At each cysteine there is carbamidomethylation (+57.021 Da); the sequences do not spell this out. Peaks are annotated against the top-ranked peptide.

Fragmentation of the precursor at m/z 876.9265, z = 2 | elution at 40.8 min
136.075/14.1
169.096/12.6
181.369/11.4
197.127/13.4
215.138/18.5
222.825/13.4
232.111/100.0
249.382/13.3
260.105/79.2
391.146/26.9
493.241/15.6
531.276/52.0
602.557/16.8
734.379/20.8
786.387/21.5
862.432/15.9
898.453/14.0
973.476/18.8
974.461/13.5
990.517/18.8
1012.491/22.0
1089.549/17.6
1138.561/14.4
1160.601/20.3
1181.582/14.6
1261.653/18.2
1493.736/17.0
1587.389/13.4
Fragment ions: 232.111 -> a2, 260.105 -> b2, 391.146 -> b3, 734.379 -> y7, 1160.601 -> y11, 973.476 -> y9-NH3, 1261.653 -> y12, 1493.736 -> y14, 862.432 -> y8, 493.241 -> y5
Best candidate: CVMTTAVQQLQGSAMK
Chance of being right: 99%
Modified residues: only the fixed ones
Molecular formula: C71H125N21O24S3
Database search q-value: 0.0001
Neutral mass: 1751.838 Da
Order taken from the database: C1-V2, A6-Q8, L10-Q11, G12-K16

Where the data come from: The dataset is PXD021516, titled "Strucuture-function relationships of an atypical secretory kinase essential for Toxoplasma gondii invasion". The origin of the sample is Toxoplasma gondii GT1. RON4 immunoprecipitate run into SDS-PAGE gel, in-gel trypsin digestion, nanoLC (Easy nLC 1000, C18) on Q Exactive Plus Orbitrap. Protease: trypsin. The measurements were made on Q Exactive Plus.